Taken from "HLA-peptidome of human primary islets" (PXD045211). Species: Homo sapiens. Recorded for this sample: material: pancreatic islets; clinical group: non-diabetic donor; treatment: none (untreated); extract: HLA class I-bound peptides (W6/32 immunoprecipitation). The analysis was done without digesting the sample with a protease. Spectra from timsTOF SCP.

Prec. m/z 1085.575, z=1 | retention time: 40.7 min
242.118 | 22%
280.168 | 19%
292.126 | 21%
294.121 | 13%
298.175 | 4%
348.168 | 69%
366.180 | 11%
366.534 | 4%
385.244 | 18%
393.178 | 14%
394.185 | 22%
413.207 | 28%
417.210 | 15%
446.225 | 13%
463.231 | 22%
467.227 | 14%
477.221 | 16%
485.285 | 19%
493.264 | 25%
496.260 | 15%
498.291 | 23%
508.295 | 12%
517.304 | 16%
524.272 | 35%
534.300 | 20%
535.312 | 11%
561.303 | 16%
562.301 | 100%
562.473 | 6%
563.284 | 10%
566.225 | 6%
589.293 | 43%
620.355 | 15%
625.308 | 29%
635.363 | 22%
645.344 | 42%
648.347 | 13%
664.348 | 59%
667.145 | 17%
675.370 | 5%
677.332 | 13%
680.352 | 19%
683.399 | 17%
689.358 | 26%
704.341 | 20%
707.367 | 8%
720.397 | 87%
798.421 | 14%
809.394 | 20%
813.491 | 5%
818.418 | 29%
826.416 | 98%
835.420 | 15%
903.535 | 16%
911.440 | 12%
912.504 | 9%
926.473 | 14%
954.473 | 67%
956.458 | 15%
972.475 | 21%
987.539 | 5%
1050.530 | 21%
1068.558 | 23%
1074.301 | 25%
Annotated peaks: 524.272 y4, 720.397 y6, 835.420 y7, 366.180 b3, 463.231 b4, 562.301 b5, 826.416 b7, 954.473 b8, 645.344 b6-H2O, 534.300 a5, 798.421 a7, 926.473 a8, 1068.558 parent-NH3, 280.168 internal PVT-H2O, 298.175 internal PVT, 393.178 internal TYQ, 413.207 internal DPVT, 589.293 internal PVTYQ, 535.312 a5 M+1
Suggested sequence: HLDPVTYQI (prob. 0.99)
Formula: C50H76N12O15
Theoretical neutral mass: 1084.5553 Da
Observed mass: 1084.568 Da
Order not shown by the fragments: H1-L2, T6-Y7